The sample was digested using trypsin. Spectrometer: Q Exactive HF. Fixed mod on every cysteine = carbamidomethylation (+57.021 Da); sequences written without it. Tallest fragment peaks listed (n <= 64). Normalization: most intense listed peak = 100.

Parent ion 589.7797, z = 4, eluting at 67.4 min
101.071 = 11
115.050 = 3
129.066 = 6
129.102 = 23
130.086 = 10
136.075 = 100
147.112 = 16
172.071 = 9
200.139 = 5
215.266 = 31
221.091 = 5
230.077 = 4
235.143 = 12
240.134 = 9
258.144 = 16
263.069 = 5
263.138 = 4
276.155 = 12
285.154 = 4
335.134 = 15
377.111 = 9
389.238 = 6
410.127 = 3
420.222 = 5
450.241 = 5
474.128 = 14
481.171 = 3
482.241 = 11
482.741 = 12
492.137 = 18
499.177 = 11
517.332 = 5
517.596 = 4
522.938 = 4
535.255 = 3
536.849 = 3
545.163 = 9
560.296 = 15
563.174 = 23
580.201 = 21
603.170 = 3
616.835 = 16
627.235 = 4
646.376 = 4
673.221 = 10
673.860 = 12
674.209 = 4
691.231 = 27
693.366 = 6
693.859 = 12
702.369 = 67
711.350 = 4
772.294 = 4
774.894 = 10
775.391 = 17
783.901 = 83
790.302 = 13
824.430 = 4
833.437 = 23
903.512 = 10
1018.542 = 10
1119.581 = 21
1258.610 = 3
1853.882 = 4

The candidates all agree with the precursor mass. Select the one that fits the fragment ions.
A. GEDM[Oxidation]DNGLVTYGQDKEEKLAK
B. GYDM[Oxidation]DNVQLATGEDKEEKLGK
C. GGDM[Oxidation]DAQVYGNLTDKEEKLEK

Choice C, GGDM[Oxidation]DAQVYGNLTDKEEKLEK.

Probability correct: 0.99
Assignments: 136.08 = Y immonium, 783.90 = y13++, 702.37 = y12++, 691.23 = b7, 129.10 = y1-H2O, 563.17 = b6, 833.44 = y14++, 1119.58 = y9, 492.14 = b5, 775.39 = y13-NH3++, 616.84 = y10++, 258.14 = y2-H2O, 147.11 = y1, 335.13 = internal YGN, 560.30 = y9++, 474.13 = b5-H2O, 790.30 = b8, 235.14 = internal VY-CO, 693.86 = y12-NH3++, 276.16 = y2, 673.86 = y11++, 499.18 = b6-CH4SO, 101.07 = Q immonium, 903.51 = y7, 1018.54 = y8, 130.09 = y1-NH3, 774.89 = y13-H2O++, 673.22 = b7-H2O, 377.11 = b4, 172.07 = internal GN, 545.16 = b6-H2O, 693.37 = y12-H2O++, 389.24 = y3, 517.33 = y4, 263.07 = internal DM[Oxidation], 221.09 = internal YG, 263.14 = internal VY, 627.24 = b7-CH4SO, 522.94 = y13+++, 674.21 = b7-NH3, 824.43 = y14-H2O++, 772.29 = b8-H2O, 646.38 = y5, 230.08 = b3, 285.15 = internal GNL, 115.05 = b2